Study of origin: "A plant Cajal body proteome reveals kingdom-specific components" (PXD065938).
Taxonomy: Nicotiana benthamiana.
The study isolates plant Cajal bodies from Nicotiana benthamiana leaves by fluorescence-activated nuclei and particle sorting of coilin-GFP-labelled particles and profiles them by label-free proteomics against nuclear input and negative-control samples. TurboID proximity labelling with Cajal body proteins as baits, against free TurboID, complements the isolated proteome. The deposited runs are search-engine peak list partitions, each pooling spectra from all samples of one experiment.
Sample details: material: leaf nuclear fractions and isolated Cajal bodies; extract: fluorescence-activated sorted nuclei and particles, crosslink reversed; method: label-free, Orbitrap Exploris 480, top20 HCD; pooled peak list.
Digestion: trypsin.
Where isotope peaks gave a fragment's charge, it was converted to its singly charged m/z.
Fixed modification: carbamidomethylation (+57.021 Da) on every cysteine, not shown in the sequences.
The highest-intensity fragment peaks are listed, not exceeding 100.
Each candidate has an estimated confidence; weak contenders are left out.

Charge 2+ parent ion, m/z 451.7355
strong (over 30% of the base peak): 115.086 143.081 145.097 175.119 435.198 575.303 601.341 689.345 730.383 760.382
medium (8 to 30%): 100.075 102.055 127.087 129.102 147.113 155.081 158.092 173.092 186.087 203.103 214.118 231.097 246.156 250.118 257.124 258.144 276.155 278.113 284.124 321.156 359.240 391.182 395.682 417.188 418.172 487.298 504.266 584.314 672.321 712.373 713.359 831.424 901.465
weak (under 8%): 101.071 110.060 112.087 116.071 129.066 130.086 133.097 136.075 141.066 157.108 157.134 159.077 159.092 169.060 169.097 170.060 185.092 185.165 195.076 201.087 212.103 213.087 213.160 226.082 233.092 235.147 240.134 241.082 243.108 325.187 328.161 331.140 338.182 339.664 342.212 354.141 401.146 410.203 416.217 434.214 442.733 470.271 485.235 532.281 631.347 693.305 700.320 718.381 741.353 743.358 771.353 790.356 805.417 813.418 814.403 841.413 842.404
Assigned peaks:
147.113 → y1 +K
276.155 → y2 +E
391.182 → y3 +D
504.266 → y4 +I
575.303 → y5 +A
689.345 → y6 +N
760.382 → y7 +A
831.424 → y8 +A
416.217 → y8++
143.081 → b2 +AA
214.118 → b3 +A
328.161 → b4 +N
129.102 → y1-H2O
130.086 → y1-NH3
258.144 → y2-H2O
672.321 → y6-NH3
743.358 → y7-NH3
115.086 → a2
257.124 → internal AAN
102.055 → imm E
Peptide call: AAANAIDEK
Conf.: 90%
Modifications: none | Theoretical neutral mass: 901.4505 Da | Error: +6.6 ppm | Matched intensity: 37% | Backbone bonds with an ion: 8 of 8 | Neutral mass: 901.456 Da